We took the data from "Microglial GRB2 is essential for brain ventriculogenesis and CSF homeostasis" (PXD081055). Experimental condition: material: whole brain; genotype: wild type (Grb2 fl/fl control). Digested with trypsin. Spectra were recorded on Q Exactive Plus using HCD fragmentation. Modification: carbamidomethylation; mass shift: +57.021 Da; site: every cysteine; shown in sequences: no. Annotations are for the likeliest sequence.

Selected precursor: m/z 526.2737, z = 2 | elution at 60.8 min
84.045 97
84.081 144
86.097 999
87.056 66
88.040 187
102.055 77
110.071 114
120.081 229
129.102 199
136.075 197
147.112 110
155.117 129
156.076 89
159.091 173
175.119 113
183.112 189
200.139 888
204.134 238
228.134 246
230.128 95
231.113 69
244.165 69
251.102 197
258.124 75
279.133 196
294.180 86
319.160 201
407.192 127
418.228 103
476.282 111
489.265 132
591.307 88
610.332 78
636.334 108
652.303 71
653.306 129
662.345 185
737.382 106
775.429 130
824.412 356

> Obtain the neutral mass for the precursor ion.
Result 1050.533 Da; calc: (m/z − 1.00728) × 2.

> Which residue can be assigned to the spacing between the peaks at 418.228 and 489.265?
The gap amounts to 71.037; the matching residue is alanine (A) at residue mass 71.037.

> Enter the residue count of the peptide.
Residues: 10.

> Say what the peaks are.
y1 +K: 147.112
y2 +G: 204.134
y3 +D: 319.160
y4 +V: 418.228
y5 +A: 489.265
y6 +F: 636.334
y7 +T: 737.382
y8 +S: 824.412
b2 +NL: 228.134
y1-H2O: 129.102
a1: 87.056
a2: 200.139
internal STFA: 407.192
imm K-NH3: 84.081
imm L/I: 86.097
imm D: 88.040
imm F: 120.081

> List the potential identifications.
NLSTFAVDGK (99%)

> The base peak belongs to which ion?
The ion observed at m/z 86.097 is imm L/I. It represents the immonium ion of leucine or isoleucine.

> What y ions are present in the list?
y1, y2, y3, y4, y5, y6, y7 and y8.

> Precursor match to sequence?
Error -1.6 ppm vs. calculated m/z 526.2746.